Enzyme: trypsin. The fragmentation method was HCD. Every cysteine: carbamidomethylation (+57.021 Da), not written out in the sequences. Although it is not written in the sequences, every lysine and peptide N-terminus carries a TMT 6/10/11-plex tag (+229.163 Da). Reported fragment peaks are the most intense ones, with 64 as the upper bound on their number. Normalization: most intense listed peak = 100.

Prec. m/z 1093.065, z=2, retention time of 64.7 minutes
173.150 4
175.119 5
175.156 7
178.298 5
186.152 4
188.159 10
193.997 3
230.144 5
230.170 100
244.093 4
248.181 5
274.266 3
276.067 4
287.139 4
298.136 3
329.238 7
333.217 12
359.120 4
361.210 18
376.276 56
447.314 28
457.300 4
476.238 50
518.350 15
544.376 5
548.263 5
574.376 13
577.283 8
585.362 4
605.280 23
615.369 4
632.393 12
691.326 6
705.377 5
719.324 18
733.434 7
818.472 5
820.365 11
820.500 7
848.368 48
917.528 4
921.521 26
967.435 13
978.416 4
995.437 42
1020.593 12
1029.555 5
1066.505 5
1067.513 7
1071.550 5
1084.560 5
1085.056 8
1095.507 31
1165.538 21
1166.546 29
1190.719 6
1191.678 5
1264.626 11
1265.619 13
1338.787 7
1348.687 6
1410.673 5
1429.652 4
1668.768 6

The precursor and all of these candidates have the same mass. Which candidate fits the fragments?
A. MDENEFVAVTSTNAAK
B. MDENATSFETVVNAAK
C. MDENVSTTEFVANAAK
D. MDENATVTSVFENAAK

A
Matched fragment ions of the b and y series: 14 for A, 8 for B, 8 for C and 8 for D.

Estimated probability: 0.99
Marked peaks:
- intact tag, 230.17
- internal EN, 244.09
- a_1, 333.22
- internal DEN, 359.12
- b_1, 361.21
- y_1, 376.28
- y_2, 447.31
- b_2, 476.24
- y_3, 518.35
- a_3, 577.28
- b_3, 605.28
- y_4-NH3, 615.37
- y_4, 632.39
- a_4, 691.33
- b_4, 719.32
- y_5, 733.43
- b_5, 848.37
- y_7, 921.52
- a_6, 967.44
- b_6-NH3, 978.42
- b_6, 995.44
- y_8, 1020.59
- prec-NH3++, 1084.56
- prec-NH3++ 13C, 1085.06
- b_8, 1165.54
- b_8 13C, 1166.55